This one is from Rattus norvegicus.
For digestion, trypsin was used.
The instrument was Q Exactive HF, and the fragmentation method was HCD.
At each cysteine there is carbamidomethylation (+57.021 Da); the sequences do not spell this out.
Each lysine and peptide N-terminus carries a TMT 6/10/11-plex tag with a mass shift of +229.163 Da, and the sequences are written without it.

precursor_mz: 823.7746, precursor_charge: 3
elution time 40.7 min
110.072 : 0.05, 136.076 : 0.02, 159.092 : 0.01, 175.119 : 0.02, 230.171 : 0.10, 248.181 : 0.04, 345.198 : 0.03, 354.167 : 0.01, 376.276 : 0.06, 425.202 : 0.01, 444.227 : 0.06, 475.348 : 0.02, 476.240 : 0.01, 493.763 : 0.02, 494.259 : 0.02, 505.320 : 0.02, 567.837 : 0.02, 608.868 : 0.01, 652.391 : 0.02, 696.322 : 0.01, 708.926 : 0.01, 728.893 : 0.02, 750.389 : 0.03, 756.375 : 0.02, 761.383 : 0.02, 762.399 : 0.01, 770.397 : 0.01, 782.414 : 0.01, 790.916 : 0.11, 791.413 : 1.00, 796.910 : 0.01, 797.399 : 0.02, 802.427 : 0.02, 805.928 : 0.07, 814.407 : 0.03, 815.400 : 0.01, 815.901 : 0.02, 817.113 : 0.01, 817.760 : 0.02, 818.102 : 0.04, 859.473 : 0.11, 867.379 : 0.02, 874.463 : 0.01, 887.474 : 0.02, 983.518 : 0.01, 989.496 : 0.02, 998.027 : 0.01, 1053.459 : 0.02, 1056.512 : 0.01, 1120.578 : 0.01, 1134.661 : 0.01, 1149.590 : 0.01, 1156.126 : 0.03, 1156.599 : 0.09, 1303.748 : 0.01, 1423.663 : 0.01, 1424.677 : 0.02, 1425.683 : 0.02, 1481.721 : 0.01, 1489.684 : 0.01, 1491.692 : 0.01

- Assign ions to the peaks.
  {"376.276": "y1", "505.320": "y2", "859.473": "y5", "608.868": "y6++", "1303.748": "y7", "652.391": "y7++", "708.926": "y8++", "345.198": "b1", "476.240": "b2", "696.322": "b4", "867.379": "b6", "1053.459": "b7", "805.928": "b10++", "796.910": "b10-H2O++", "797.399": "b10-NH3++", "817.760": "parent-H2O+++", "818.102": "parent-NH3+++", "136.076": "imm. Y", "159.092": "imm. W", "230.171": "cleaved tag"}

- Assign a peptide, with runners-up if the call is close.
  DMGYGNWISKPQEEK 99%
Another precursor seems to contribute: EVYEHVYETVDISSSPEVR (3+), giving y1 175.119, b4 750.389, y7 761.383, y8 874.463, y13 1481.721